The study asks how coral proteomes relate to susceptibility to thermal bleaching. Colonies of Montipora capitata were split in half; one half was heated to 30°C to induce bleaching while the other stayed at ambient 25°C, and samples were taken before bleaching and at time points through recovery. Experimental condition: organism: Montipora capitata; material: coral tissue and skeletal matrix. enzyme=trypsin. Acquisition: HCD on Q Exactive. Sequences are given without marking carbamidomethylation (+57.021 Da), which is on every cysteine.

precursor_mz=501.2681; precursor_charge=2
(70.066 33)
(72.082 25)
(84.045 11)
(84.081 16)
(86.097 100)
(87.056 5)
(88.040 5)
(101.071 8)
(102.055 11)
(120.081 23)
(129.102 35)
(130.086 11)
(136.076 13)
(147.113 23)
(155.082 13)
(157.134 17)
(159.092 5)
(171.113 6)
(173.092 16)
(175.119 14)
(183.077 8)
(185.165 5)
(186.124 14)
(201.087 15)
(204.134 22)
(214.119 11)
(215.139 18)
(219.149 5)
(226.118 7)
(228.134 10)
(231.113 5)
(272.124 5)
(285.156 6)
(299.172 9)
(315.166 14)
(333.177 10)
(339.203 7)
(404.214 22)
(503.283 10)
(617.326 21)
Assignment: EAAINVAEGK
ID confidence: secure, 99%
Mods: none
Molecular formula: C42H72N12O16
Theoretical neutral mass: 1000.5189 Da
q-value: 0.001
Explained peaks:
147.113 y(1)
204.134 y(2)
333.177 y(3)
404.214 y(4)
503.283 y(5)
617.326 y(6)
201.087 b(2)
272.124 b(3)
129.102 y(1)-H2O
130.086 y(1)-NH3
186.124 y(2)-H2O
315.166 y(3)-H2O
183.077 b(2)-H2O
102.055 a(1)
173.092 a(2)
171.113 internal-VA
214.119 internal-NV
228.134 internal-IN
285.156 internal-NVA
299.172 internal-AIN
72.082 immonium V
84.045 immonium E-H2O
84.081 immonium K-NH3
86.097 immonium L/I
87.056 immonium N